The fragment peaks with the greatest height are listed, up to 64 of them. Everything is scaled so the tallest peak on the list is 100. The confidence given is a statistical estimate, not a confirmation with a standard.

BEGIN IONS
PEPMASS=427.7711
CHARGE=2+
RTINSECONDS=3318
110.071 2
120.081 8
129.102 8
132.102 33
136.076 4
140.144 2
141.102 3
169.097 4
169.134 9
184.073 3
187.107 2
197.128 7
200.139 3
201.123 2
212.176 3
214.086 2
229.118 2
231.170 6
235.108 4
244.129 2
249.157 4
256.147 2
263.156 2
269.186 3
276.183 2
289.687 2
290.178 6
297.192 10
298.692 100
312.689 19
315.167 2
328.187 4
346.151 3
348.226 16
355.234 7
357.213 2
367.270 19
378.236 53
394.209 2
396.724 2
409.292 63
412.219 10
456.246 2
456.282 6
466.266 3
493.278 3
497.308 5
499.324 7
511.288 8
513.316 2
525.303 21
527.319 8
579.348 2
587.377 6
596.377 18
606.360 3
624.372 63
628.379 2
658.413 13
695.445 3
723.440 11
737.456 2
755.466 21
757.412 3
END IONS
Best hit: VPAKDLVL
Assignment confidence: confident, 99%
Formula: C40H71N9O11 | Monoisotopic mass: 853.5273 Da | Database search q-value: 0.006 | From protein: Microtubule-associated protein 4 (MAP4, P27816) | Location: 405-412 | Stretches of unproven order: K4-D5
Fragment matches:
132.102 y1
169.134 a2
197.128 b2
231.170 y2
256.147 b5^2
297.192 internal-PAK
312.689 b6^2
315.167 internal-AKD
328.187 internal-DLV
357.213 internal-KDL
378.236 y7^2
412.219 internal-PAKD
456.282 internal-KDLV
493.278 b5-H2O
511.288 b5
525.303 internal-PAKDL
587.377 y5
596.377 a6
606.360 b6-H2O
624.372 b6
658.413 y6
695.445 a7
723.440 b7
737.456 y7-H2O
755.466 y7

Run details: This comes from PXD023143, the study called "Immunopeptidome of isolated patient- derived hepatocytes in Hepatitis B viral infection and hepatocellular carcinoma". Sample from Homo sapiens. Sample details: extract: HLA-I bound peptides (immunoprecipitation). The experiment did not involve protease digestion of the sample. The instrument in this experiment was Orbitrap Fusion Lumos; ions were fragmented by HCD.